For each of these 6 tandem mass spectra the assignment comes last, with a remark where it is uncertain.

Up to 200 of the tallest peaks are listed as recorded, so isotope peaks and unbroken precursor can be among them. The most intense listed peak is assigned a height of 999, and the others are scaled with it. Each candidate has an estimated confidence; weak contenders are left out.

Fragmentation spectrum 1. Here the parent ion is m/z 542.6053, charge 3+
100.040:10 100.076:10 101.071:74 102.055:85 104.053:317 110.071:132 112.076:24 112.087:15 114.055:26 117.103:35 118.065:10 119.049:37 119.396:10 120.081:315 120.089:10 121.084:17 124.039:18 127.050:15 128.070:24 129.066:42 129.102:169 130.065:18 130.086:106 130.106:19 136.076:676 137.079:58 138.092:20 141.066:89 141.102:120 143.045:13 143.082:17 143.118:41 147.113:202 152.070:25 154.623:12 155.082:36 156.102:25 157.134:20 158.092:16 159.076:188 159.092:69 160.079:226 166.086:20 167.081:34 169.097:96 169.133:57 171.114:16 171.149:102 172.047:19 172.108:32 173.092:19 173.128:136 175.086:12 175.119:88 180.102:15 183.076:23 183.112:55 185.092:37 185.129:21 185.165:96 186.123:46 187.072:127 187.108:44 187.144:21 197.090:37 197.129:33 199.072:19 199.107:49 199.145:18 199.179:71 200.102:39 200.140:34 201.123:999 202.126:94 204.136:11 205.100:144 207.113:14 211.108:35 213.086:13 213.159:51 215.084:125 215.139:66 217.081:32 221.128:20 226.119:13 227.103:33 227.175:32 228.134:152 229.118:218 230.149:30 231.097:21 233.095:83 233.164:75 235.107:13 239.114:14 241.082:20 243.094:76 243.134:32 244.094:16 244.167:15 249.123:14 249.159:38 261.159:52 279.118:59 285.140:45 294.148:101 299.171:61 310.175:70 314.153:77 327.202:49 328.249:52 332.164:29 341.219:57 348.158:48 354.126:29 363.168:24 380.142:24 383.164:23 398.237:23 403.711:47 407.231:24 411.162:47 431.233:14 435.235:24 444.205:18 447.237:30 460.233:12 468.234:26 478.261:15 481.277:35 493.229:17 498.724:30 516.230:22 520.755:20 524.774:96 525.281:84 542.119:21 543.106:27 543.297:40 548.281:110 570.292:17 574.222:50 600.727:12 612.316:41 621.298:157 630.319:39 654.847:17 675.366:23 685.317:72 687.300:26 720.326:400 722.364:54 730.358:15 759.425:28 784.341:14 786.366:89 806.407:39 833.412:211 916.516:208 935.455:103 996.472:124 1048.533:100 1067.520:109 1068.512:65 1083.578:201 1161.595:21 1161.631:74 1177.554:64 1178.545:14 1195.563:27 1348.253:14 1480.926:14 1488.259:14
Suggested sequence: GEMFILEK[Carbamidomethyl]GEYPR, favoured, 75%; else anything else, outside chance, 25%
Precursor neutral mass: 1624.794 Da
Annotation: 175.119 (y1), 435.235 (y3), 621.298 (y5), 806.407 (y6), 403.711 (y6^2), 935.455 (y7), 468.234 (y7^2), 1048.533 (y8), 524.774 (y8^2), 1161.631 (y9), 654.847 (y10^2), 187.072 (b2), 158.092 (y1-NH3), 159.076 (a2), 102.055 (immonium E), 104.053 (immonium M), 112.087 (immonium R-NH3), 120.081 (immonium F), 136.076 (immonium Y), 121.084 (immonium F isotope), 137.079 (immonium Y isotope)

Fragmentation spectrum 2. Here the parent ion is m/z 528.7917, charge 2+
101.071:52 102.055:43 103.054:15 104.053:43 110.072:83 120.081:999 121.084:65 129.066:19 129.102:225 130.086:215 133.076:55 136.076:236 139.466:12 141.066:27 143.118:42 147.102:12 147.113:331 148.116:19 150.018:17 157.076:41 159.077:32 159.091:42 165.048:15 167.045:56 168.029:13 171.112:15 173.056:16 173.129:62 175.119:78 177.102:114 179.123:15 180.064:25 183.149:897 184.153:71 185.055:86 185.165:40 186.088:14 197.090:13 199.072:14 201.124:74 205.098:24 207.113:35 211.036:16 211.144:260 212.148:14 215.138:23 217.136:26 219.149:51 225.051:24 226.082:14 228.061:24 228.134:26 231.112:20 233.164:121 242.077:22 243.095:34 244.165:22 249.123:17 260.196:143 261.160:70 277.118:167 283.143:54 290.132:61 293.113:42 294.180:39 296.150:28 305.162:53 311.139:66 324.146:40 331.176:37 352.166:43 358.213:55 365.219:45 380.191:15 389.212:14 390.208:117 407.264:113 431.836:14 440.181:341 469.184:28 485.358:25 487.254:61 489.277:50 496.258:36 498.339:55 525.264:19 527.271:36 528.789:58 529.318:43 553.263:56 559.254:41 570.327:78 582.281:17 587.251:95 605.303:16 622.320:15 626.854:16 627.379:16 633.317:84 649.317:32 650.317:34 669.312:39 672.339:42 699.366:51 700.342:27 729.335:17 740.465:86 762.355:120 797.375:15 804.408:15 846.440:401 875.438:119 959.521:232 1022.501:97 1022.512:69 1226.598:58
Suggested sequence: PLFEYFIK, secure, 99%
Monoisotopic mass: 1055.5692 Da | Mass error: -0.3 ppm | Backbone bonds with an ion: 7 of 7 | Protein's organism: Danio rerio | Precursor neutral mass: 1055.569 Da | Residues the ladder does not order: none
Annotation: 147.113 (y1), 260.196 (y2), 407.264 (y3), 570.327 (y4), 699.366 (y5), 846.440 (y6), 959.521 (y7), 211.144 (b2), 358.213 (b3), 487.254 (b4), 650.317 (b5), 129.102 (y1-H2O), 130.086 (y1-NH3), 183.149 (a2), 622.320 (a5), 528.789 (p^2), 233.164 (internal LF-CO), 249.123 (internal FE-CO), 261.160 (internal LF), 277.118 (internal FE), 283.143 (internal YF-CO), 293.113 (internal EY), 311.139 (internal YF), 440.181 (internal FEY), 553.263 (internal LFEY), 587.251 (internal FEYF), 102.055 (immonium E), 120.081 (immonium F), 136.076 (immonium Y), 121.084 (immonium F isotope), 148.116 (y1 isotope), 184.153 (a2 isotope), 212.148 (b2 isotope)

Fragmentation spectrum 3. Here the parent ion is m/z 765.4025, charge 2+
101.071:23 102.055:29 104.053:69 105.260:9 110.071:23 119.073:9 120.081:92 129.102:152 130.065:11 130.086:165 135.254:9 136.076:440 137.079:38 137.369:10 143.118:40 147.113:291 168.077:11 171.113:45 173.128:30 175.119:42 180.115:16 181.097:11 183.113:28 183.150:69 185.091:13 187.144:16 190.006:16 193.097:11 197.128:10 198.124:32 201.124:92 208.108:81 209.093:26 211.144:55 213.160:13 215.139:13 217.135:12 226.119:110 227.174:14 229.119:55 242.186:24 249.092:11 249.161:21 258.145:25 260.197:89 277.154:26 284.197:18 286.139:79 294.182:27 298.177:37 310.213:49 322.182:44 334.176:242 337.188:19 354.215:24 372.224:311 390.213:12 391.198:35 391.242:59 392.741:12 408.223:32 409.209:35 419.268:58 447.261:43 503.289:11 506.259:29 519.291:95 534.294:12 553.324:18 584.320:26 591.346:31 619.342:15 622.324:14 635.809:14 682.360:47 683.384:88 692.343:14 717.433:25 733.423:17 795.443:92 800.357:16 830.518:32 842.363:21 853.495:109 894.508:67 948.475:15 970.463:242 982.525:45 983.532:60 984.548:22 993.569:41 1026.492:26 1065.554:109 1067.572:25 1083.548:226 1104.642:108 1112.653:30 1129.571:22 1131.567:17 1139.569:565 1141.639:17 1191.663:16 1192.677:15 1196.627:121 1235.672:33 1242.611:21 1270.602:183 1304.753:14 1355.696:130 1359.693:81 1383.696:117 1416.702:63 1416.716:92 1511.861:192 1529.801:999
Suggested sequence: IGYLLGLNSADMLK, carrying a sodium ion in place of a proton (+21.982 Da) at an undetermined site, probable, 90%
Precursor neutral mass: 1528.790 Da
Annotation: 147.113 (y1), 260.197 (y2), 800.357 (y7), 970.463 (y9), 1083.548 (y10), 1196.627 (y11), 1359.693 (y12), 1416.716 (y13), 171.113 (b2), 334.176 (b3), 447.261 (b4), 1139.569 (b11), 1270.602 (b12), 1383.696 (b13), 129.102 (y1-H2O), 130.086 (y1-NH3), 242.186 (y2-H2O), 984.548 (b10-H2O), 143.118 (a2), 419.268 (a4), 1242.611 (a12), 1355.696 (a13), 1529.801 (p), 227.174 (internal LL), 249.161 (internal YL-CO), 277.154 (internal YL), 284.197 (internal LLG), 104.053 (immonium M), 136.076 (immonium Y), 137.079 (immonium Y isotope)

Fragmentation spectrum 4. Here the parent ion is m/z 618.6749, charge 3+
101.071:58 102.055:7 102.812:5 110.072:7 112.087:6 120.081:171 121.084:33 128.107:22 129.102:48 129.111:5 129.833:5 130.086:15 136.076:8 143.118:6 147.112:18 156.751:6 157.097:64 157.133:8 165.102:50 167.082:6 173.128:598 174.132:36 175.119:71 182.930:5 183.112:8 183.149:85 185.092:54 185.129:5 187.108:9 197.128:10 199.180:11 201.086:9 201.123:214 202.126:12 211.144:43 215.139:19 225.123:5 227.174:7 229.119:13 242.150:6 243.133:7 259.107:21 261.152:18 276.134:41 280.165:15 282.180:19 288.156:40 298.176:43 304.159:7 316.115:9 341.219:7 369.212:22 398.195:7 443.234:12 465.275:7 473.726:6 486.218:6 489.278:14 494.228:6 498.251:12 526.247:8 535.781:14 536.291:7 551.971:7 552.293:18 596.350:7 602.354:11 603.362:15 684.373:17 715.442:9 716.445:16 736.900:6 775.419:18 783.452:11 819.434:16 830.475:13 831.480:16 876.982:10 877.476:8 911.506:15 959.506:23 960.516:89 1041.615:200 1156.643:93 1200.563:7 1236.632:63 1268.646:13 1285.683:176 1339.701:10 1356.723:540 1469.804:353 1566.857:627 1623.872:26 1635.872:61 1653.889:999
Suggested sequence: TVSPLAEDLQVQIRER, secure, 99%
Monoisotopic mass: 1853.0007 Da | Mass error: +1.2 ppm | Backbone bonds with an ion: 10 of 15 | Protein's organism: Danio rerio | Precursor neutral mass: 1853.003 Da | Residues the ladder does not order: L9-R14
Annotation: 175.119 (y1), 304.159 (y2), 1041.615 (y8), 1156.643 (y9), 1285.683 (y10), 1356.723 (y11), 1469.804 (y12), 1566.857 (y13), 1653.889 (y14), 551.971 (y14^3), 876.982 (y15^2), 201.123 (b2), 288.156 (b3), 443.234 (y3-NH3), 684.373 (y5-NH3), 783.452 (y6-NH3), 911.506 (y7-NH3), 1339.701 (y11-NH3), 775.419 (y13-NH3^2), 1635.872 (y14-H2O), 183.112 (b2-H2O), 173.128 (a2), 157.097 (internal SP-CO), 157.133 (internal LA-CO), 167.082 (internal SP-H2O), 183.149 (internal PL-CO), 185.092 (internal SP), 185.129 (internal LA), 187.108 (internal VS), 201.086 (internal AE), 211.144 (internal PL), 229.119 (internal DL), 242.150 (internal LQ), 280.165 (internal SPL-H2O), 282.180 (internal PLA), 298.176 (internal SPL), 316.115 (internal AED), 341.219 (internal LQV), 369.212 (internal SPLA), 486.218 (internal EDLQ), 526.247 (internal PLAED), 101.071 (immonium Q), 102.055 (immonium E), 112.087 (immonium R-NH3), 174.132 (a2 isotope), 202.126 (b2 isotope), 877.476 (y15^2 isotope)

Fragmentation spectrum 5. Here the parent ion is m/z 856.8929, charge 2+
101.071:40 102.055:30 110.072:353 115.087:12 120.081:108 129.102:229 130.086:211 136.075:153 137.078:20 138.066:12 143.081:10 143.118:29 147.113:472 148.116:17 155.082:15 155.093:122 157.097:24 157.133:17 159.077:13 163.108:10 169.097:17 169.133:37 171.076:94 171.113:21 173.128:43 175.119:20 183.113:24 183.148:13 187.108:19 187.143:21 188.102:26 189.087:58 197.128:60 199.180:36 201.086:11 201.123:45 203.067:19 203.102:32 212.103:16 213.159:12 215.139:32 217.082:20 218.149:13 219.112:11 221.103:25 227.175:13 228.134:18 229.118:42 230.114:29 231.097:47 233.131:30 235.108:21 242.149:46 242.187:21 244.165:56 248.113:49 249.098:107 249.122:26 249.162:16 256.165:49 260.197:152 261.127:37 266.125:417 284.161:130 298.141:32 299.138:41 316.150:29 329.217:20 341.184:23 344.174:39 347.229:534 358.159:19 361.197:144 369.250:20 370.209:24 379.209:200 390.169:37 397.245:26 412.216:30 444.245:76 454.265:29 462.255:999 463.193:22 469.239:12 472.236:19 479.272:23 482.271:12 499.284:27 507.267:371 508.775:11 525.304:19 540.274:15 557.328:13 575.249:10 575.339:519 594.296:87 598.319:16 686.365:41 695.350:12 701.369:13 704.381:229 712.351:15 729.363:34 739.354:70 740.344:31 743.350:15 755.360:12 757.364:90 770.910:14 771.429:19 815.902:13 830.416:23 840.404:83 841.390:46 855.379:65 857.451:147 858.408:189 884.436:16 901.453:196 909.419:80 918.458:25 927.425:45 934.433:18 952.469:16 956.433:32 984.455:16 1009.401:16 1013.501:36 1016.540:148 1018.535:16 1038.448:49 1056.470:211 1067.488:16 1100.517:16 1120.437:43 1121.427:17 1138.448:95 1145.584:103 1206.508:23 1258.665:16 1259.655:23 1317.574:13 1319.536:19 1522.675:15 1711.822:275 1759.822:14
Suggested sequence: HQLQSYTC[Trioxidation]EIDSLK, probable, 85%; else anything else, outside chance, 15%
Monoisotopic mass: 1711.7723 Da | Mass error: -0.6 ppm | Backbone bonds with an ion: 11 of 13 | Precursor neutral mass: 1711.771 Da | Residues the ladder does not order: H1-Q2, T7-C8
Annotation: 147.113 (y1), 260.197 (y2), 347.229 (y3), 462.255 (y4), 575.339 (y5), 704.381 (y6), 1206.508 (y10), 266.125 (b2), 379.209 (b3), 507.267 (b4), 594.296 (b5), 757.364 (b6), 1009.401 (b8), 1138.448 (b9), 129.102 (y1-H2O), 130.086 (y1-NH3), 242.187 (y2-H2O), 329.217 (y3-H2O), 444.245 (y4-H2O), 557.328 (y5-H2O), 686.365 (y6-H2O), 248.113 (b2-H2O), 249.098 (b2-NH3), 361.197 (b3-H2O), 739.354 (b6-H2O), 840.404 (b7-H2O), 841.390 (b7-NH3), 1120.437 (b9-H2O), 1121.427 (b9-NH3), 479.272 (a4), 729.363 (a6), 173.128 (internal SL-CO), 183.113 (internal SL-H2O), 201.123 (internal SL), 203.067 (internal DS), 229.118 (internal ID), 242.149 (internal QL), 298.141 (internal IDS-H2O), 316.150 (internal IDS), 358.159 (internal EID), 370.209 (internal QLQ), 101.071 (immonium Q), 102.055 (immonium E), 110.072 (immonium H), 136.075 (immonium Y), 137.078 (immonium Y isotope), 148.116 (y1 isotope)

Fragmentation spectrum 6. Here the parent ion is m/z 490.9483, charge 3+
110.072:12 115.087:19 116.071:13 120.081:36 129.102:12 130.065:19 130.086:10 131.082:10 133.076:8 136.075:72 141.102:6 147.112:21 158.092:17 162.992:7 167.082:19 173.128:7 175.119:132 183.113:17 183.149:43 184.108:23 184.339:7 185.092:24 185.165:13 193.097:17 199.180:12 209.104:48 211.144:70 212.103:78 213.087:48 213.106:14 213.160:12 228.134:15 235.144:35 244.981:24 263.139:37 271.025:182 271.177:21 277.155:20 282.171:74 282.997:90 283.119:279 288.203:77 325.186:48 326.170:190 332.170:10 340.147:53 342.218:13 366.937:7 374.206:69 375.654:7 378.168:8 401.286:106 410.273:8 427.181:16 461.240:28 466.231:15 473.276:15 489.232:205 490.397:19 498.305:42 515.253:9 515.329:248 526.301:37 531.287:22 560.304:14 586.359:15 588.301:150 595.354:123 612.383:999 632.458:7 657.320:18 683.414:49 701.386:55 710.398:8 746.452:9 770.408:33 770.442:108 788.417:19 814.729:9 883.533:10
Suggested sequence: DPLYVLSAPNLLR, secure, 99%
Monoisotopic mass: 1469.8242 Da | Mass error: -0.8 ppm | Backbone bonds with an ion: 11 of 12 | Precursor neutral mass: 1469.823 Da | Residues the ladder does not order: D1-P2
Annotation: 175.119 (y1), 288.203 (y2), 401.286 (y3), 515.329 (y4), 612.383 (y5), 683.414 (y6), 770.442 (y7), 883.533 (y8), 213.087 (b2), 326.170 (b3), 489.232 (b4), 588.301 (b5), 701.386 (b6), 788.417 (b7), 158.092 (y1-NH3), 271.177 (y2-NH3), 498.305 (y4-NH3), 595.354 (y5-NH3), 770.408 (b7-H2O), 185.092 (a2), 461.240 (a4), 560.304 (a5), 183.149 (internal PL-CO), 184.108 (internal PN-CO), 185.165 (internal VL-CO), 211.144 (internal PL), 212.103 (internal PN), 213.160 (internal VL), 228.134 (internal NL), 235.144 (internal YV-CO), 263.139 (internal YV), 277.155 (internal LY), 325.186 (internal PNL), 374.206 (internal PLY), 473.276 (internal PLYV), 586.359 (internal PLYVL), 136.075 (immonium Y), 213.106 (internal PN isotope)

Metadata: The origin of the sample is Danio rerio. Protein cleavage by trypsin. Tandem mass spectra were obtained on Q Exactive. Processing: isotope clusters collapsed and converted to charge 1; other peaks left as measured.